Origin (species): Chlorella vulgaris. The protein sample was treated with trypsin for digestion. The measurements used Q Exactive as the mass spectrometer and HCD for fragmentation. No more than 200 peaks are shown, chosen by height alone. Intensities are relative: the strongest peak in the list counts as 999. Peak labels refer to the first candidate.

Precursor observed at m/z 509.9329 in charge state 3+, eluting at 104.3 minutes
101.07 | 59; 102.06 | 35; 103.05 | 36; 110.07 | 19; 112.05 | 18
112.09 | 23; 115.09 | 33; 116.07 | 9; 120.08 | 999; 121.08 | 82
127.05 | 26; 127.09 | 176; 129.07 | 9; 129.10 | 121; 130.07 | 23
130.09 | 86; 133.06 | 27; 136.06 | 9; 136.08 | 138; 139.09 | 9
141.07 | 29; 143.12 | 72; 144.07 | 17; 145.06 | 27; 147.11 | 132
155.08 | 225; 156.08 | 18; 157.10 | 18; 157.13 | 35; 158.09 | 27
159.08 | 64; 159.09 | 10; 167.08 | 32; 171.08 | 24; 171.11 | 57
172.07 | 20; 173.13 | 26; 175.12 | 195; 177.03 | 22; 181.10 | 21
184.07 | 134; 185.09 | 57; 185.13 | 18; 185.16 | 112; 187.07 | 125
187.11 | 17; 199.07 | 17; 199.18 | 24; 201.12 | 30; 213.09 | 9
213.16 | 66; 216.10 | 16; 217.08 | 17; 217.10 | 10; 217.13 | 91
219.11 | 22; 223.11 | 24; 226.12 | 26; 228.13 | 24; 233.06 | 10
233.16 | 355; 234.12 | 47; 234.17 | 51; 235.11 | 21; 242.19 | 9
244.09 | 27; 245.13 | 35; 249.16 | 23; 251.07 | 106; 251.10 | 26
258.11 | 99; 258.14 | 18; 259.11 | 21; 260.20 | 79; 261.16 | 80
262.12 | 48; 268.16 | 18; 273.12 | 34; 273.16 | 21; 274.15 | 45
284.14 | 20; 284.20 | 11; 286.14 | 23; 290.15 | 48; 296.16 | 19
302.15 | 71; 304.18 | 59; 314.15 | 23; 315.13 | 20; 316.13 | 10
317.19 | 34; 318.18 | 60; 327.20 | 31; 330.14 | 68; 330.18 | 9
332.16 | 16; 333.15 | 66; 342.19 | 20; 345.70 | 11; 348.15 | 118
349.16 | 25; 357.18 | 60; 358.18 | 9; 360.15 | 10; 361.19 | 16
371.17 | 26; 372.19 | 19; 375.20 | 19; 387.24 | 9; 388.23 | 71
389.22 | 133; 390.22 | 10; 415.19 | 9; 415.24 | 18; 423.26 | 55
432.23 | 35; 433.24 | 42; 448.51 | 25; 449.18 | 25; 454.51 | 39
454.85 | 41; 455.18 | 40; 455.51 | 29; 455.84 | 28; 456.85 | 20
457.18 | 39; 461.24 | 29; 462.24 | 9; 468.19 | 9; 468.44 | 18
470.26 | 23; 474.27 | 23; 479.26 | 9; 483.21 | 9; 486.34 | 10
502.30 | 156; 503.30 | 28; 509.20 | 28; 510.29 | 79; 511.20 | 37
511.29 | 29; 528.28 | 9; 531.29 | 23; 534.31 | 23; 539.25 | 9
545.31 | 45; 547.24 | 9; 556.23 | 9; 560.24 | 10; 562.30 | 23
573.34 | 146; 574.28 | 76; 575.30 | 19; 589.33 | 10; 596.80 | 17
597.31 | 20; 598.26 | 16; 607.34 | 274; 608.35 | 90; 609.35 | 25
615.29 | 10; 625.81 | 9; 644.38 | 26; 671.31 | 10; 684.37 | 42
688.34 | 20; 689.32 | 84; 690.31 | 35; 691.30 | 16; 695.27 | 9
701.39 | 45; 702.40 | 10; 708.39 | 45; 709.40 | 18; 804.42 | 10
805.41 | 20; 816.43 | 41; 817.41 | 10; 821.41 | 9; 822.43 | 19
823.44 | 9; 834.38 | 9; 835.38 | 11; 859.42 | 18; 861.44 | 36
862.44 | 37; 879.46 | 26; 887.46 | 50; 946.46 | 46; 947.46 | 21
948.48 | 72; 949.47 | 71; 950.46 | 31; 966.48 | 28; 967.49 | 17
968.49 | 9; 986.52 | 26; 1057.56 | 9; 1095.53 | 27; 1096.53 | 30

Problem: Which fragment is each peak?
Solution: 147.11 is y1+, 260.20 is y2+, 423.26 is y3+, 607.34 is y5+, 304.18 is y5++, 708.39 is y6+, 822.43 is y7+, 879.46 is y8+, 966.48 is y9+, 261.16 is b2+, 318.18 is b3+, 415.24 is b4+, 129.10 is y1-H2O+, 130.09 is y1-NH3+, 242.19 is y2-H2O+, 589.33 is y5-H2O+, 345.70 is y6-H2O++, 804.42 is y7-H2O+, 805.41 is y7-NH3+, 861.44 is y8-H2O+, 948.48 is y9-H2O+, 949.47 is y9-NH3+, 1096.53 is y10-NH3+, 596.80 is y11-H2O++, 625.81 is y12-NH3++, 688.34 is b7-H2O+, 233.16 is a2+, 387.24 is a4+, 268.16 is int LGP, 273.12 is int GNT, 286.14 is int TPS, 302.15 is int GPF, 314.15 is int PFS-H2O, 330.14 is int PSY-H2O, 332.16 is int PFS, 348.15 is int PSY, 360.15 is int SGNT, 461.24 is int PSYL, 120.08 is F immonium, 136.08 is Y immonium, 121.08 is F immonium M+1, 234.17 is a2+ M+1, 349.16 is int PSY M+1, 462.24 is int PSYL M+1, 597.31 is y11-H2O++ M+1, 608.35 is y5+ M+1, 609.35 is y5+ M+2, 709.40 is y6+ M+1, 823.44 is y7+ M+1, 862.44 is y8-H2O+ M+1, 967.49 is y9+ M+1, 968.49 is y9+ M+2

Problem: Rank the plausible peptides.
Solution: FLGPFSGNTPSYLK
Probability correct: 99%

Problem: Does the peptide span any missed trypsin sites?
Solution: Zero missed sites.

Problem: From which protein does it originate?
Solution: Chlorophyll a-b binding protein, chloroplastic (D9Q98_001760, A0A9D4TV63), residues 36 to 49.

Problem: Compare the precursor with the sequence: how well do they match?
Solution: Error 0.0 ppm vs. calculated m/z 509.9329.

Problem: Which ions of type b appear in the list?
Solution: b2, b3 and b4.